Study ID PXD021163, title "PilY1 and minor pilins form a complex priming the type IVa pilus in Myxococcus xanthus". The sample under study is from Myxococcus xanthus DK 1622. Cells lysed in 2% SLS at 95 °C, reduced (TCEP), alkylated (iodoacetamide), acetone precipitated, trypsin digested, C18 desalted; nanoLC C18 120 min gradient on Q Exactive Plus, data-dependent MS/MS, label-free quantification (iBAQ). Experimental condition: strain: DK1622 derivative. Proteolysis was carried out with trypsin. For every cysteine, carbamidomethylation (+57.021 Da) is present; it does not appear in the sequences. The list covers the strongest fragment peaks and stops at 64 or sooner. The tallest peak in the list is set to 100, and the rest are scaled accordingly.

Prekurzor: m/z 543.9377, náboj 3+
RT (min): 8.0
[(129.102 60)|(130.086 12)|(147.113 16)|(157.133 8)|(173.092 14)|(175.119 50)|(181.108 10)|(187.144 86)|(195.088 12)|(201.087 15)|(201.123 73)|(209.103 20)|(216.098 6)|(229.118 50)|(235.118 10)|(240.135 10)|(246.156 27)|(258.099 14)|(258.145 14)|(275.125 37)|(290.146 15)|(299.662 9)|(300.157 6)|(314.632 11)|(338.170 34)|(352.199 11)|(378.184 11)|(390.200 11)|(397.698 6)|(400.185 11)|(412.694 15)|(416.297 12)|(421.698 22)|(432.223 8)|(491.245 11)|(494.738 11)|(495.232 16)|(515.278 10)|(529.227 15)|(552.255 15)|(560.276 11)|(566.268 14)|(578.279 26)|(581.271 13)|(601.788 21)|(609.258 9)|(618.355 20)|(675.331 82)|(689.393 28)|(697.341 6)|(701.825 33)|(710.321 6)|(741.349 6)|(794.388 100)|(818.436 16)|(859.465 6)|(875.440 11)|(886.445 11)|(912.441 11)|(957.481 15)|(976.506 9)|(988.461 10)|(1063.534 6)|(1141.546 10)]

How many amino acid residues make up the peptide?
Length: 14 residues.

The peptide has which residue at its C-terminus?
Lysine, written K.

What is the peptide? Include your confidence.
TIHHHESLPSTNEK
Match probability: 0.99

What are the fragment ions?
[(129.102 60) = y1-H2O|(130.086 12) = y1-NH3|(147.113 16) = y1|(157.133 8) = ?|(173.092 14) = ?|(175.119 50) = ?|(181.108 10) = ?|(187.144 86) = a2|(195.088 12) = ?|(201.087 15) = ?|(201.123 73) = ?|(209.103 20) = ?|(216.098 6) = ?|(229.118 50) = ?|(235.118 10) = ?|(240.135 10) = ?|(246.156 27) = ?|(258.099 14) = ?|(258.145 14) = y2-H2O|(275.125 37) = ?|(290.146 15) = ?|(299.662 9) = ?|(300.157 6) = ?|(314.632 11) = ?|(338.170 34) = y6++|(352.199 11) = b3|(378.184 11) = b6++|(390.200 11) = y3|(397.698 6) = ?|(400.185 11) = int(PSTN)|(412.694 15) = b7-H2O++|(416.297 12) = ?|(421.698 22) = b7++|(432.223 8) = ?|(491.245 11) = y4|(494.738 11) = ?|(495.232 16) = ?|(515.278 10) = ?|(529.227 15) = int(PSTNE)|(552.255 15) = ?|(560.276 11) = y5-H2O|(566.268 14) = ?|(578.279 26) = y5|(581.271 13) = ?|(601.788 21) = ?|(609.258 9) = ?|(618.355 20) = ?|(675.331 82) = y6|(689.393 28) = ?|(697.341 6) = ?|(701.825 33) = ?|(710.321 6) = ?|(741.349 6) = ?|(794.388 100) = ?|(818.436 16) = ?|(859.465 6) = ?|(875.440 11) = y8|(886.445 11) = ?|(912.441 11) = ?|(957.481 15) = ?|(976.506 9) = ?|(988.461 10) = ?|(1063.534 6) = ?|(1141.546 10) = y10]
Further peaks fit a co-eluting peptide: VEAEVDGHPHQGEAR [z=3] - y1 175.119, b2 229.118, y2 246.156, b3 300.157, y4 432.223, y6 697.341, y7 794.388